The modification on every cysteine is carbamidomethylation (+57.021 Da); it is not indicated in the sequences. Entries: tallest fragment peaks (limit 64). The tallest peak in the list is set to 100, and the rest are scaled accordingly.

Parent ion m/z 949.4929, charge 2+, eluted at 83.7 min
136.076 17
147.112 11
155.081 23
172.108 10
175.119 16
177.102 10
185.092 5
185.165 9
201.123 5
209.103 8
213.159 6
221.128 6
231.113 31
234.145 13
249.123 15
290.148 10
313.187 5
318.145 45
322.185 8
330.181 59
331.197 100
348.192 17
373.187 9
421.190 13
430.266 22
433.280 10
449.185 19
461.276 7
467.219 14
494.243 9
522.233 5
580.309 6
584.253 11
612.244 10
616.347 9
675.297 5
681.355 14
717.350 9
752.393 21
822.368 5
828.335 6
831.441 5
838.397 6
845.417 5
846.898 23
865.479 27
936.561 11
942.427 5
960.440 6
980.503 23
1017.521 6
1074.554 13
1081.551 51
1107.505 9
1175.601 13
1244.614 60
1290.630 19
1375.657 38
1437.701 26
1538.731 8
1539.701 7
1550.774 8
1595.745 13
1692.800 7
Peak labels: 147.11 (y1 +K), 234.15 (y2 +S), 331.20 (y3 +P), 430.27 (y4 +V), 616.35 (y5 +W), 1074.55 (y10), 1175.60 (y11 +T), 1290.63 (y12 +D), 1437.70 (y13 +F), 1550.77 (y14 +I), 249.12 (b2 +FT), 348.19 (b3 +V), 461.28 (b4 +I), 313.19 (y3-H2O), 231.11 (b2-H2O), 330.18 (b3-H2O), 221.13 (a2), 433.28 (a4)
Putative peptide: FTVIFDTGSSNLWVPSK
Confidence: 99%
Other candidates: none in contention
Modified residues: none
Calculated monoisotopic mass: 1896.9622 Da
Precursor error: +4.8 ppm
Intensity explained: 38%
Backbone bonds with an ion: 11 of 16
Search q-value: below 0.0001
From protein: Peptidase A1 domain-containing protein (100114169, A0A7M7G1X4)
Position in protein: 78-94
Protein's organism: Nasonia vitripennis
Neutral mass: 1896.971 Da
Looks chimeric with: GFPGYMYTDLATIYER/2 at m/z 948.95, with 175.12 (y1), 522.23 (b5), 580.31 (y4), 681.36 (y5), 752.39 (y6), 865.48 (y7), 980.50 (y8), 1081.55 (y9), 1244.61 (y10), 1375.66 (y11), 1595.75 (y13), 1692.80 (y14)

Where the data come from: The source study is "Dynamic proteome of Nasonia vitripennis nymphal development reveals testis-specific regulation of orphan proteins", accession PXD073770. Material from Nasonia vitripennis was analysed. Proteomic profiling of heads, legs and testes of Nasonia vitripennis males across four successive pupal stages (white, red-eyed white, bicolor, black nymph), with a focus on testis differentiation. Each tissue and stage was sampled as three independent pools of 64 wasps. The proteins underwent trypsin digestion. The instrument was Q Exactive HF.